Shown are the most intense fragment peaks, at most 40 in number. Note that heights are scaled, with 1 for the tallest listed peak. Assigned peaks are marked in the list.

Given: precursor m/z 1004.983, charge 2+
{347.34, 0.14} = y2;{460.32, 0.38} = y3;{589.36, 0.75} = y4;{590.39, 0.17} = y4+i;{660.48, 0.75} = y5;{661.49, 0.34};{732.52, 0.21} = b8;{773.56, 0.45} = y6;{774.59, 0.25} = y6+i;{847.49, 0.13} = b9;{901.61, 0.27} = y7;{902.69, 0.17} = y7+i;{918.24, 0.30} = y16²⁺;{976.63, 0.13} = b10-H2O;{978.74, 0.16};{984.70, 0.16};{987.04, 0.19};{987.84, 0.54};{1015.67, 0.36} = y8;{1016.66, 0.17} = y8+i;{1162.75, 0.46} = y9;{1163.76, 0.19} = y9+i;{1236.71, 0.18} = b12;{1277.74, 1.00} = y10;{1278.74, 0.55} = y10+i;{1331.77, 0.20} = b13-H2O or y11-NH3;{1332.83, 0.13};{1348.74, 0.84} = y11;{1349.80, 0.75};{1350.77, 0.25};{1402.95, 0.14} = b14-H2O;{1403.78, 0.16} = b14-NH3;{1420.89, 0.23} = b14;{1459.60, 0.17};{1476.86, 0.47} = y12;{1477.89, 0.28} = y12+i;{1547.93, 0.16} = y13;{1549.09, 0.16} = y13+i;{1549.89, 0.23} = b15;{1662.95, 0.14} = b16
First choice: SSLSSAQADFNQLAELD(+57.02)R
Assignment confidence: moderate, 70%
Neutral mass: 2007.951 Da

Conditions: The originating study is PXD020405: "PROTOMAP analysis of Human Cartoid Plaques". Derived from Homo sapiens. Sample conditions: material: carotid atherosclerotic plaque tissue; clinical group: carotid atherosclerosis; method: SDS-PAGE in-gel tryptic digest, label-free LC-MS/MS; fraction: gel band 1. Enzymatic digestion was performed using trypsin. Spectra were acquired by CID fragmentation. Fragment m/z values are accurate only to about 0.5.